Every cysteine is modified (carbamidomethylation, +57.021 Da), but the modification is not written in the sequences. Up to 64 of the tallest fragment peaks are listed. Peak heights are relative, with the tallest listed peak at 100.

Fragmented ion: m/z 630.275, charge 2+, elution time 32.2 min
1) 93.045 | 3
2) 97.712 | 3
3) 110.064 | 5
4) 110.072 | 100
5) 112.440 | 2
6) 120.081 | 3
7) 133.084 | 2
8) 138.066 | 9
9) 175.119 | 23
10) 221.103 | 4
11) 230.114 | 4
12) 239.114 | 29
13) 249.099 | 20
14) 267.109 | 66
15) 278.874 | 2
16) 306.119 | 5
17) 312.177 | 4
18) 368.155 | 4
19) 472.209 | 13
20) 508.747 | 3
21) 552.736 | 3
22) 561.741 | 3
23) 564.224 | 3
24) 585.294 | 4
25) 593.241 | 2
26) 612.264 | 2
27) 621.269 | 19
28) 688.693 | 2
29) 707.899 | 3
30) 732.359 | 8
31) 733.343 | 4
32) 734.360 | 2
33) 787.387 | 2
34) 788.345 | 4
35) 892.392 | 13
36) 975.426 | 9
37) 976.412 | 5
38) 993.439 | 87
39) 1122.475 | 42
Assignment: HETCFICHR
Chance of being right: 0.99
Other contenders: none
Molecular formula: C52H78N18O15S2 | Calculated monoisotopic mass: 1258.5335 Da | Bond coverage: 8 of 8 | From protein: Four and a half LIM domains protein 2 (FHL2, Q14192) | Residues: 123-131 | Protein's organism: Homo sapiens | Observed mass: 1258.535 Da | Stretches of unproven order: none
Interpreted peaks: 175.119 y1, 312.177 y2, 472.209 y3, 585.294 y4, 732.359 y5, 892.392 y6, 993.439 y7, 1122.475 y8, 561.741 y8^2+, 267.109 b2, 368.155 b3, 788.345 b6, 975.426 y7-H2O, 976.412 y7-NH3, 552.736 y8-H2O^2+, 249.099 b2-H2O, 239.114 a2, 621.269 precursor-H2O^2+, 110.072 imm H, 120.081 imm F

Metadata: Sample from Homo sapiens. Conditions of this sample: strain: HCA2-hTert; material: primary fibroblasts; genotype: ATG7 knockout; treatment: heavy SILAC labeling (13C6 Arg, 13C6 Lys); time: 6 days of labeling; medium: SILAC MEM with 15% dialyzed FBS; setting: confluent quiescent culture. The fragments were produced by HCD.